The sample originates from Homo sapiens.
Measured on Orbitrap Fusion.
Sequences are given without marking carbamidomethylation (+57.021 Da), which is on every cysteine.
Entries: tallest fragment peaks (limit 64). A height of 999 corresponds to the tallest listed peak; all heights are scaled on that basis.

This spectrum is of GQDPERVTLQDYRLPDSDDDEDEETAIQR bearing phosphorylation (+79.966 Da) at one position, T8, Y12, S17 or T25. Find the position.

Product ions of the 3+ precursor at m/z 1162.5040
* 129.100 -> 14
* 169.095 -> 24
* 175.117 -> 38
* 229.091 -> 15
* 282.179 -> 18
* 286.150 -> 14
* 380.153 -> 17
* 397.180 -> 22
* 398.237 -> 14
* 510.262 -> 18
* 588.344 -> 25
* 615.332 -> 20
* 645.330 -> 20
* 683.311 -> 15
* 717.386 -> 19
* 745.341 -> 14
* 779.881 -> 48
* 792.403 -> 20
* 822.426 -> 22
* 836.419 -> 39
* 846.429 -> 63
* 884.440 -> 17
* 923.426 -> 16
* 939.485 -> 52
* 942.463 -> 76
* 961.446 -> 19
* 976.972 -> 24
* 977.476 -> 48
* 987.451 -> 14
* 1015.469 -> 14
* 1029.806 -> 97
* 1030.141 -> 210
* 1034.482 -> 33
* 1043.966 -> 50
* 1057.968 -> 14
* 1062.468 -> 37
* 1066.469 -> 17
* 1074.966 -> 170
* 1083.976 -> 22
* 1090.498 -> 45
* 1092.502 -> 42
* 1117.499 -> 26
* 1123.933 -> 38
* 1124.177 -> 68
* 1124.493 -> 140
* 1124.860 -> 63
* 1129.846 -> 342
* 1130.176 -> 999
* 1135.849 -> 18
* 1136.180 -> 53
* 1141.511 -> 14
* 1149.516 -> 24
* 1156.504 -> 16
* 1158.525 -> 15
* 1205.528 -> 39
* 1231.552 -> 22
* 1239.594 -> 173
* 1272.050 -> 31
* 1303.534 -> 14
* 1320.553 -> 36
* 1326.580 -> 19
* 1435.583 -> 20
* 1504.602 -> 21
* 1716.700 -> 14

b13++ at 779.881, b14++ at 836.419 and b16++ at 942.463: consistent with S17, not with Y12. With the modification on S17 there is a fit to y7 at 846.429, y9 at 1090.498 and y10 at 1205.528; with it on T25 there is not. b13++ at 779.881, b16++ at 942.463 and b11 at 1239.594 will fit S17 but will not fit T8. Position of the modification: S17. Written out: GQDPERVTLQDYRLPDS(ph)DDDEDEETAIQR.

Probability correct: 0.99
Fragment matches: 175.12 (y1); 588.34 (y5); 717.39 (y6); 846.43 (y7); 961.45 (y8); 1090.50 (y9); 1205.53 (y10); 1320.55 (y11); 1435.58 (y12); 1062.47 (y26+++); 683.31 (b6); 1239.59 (b11); 779.88 (b13++); 836.42 (b14++); 942.46 (b16++); 286.15 (y2-NH3); 1303.53 (y11-NH3); 1504.60 (y13-H3PO4); 1716.70 (y15-H3PO4); 380.15 (b4-H2O); 976.97 (b17-H3PO4++); 1034.48 (b18-H3PO4++); 1074.97 (b18-NH3++); 1149.52 (b20-H3PO4++); 1129.85 (precursor-H3PO4+++); 1156.50 (precursor-H2O+++); 977.48 (b17-H3PO4++ M+1); 1130.18 (precursor-H3PO4+++ M+1)